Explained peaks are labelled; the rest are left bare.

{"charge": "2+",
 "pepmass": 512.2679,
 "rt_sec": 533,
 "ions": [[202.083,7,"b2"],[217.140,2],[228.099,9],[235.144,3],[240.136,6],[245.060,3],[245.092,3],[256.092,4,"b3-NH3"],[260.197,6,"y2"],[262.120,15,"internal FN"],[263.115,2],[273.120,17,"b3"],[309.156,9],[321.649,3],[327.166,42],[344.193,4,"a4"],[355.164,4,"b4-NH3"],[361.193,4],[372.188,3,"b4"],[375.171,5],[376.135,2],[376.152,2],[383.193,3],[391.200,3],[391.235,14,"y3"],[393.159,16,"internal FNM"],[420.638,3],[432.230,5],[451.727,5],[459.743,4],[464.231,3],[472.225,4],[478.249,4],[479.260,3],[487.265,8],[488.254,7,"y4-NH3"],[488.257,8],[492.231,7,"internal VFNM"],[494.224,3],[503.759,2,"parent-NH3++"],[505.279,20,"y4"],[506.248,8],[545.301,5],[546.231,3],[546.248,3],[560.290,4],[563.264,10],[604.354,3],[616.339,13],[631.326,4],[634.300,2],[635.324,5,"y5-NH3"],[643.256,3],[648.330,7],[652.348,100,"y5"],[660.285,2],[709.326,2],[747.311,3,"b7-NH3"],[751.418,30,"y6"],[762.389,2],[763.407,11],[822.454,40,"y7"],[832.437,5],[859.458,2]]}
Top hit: SNAVFNMIK
Assignment confidence: 99%
Precursor mass error: -0.6 ppm
Bond coverage: 6 of 8
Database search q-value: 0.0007
Protein match: Endo-1,4-beta-xylanase Z (xynZ, P10478)
Species: Acetivibrio thermocellus
Stretches of unproven order: S1-N2, I8-K9

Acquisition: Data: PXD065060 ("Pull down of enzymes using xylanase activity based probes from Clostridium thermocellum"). Biological source: Acetivibrio thermocellus DSM 2360. Protein cleavage by trypsin. Data acquired on timsTOF HT.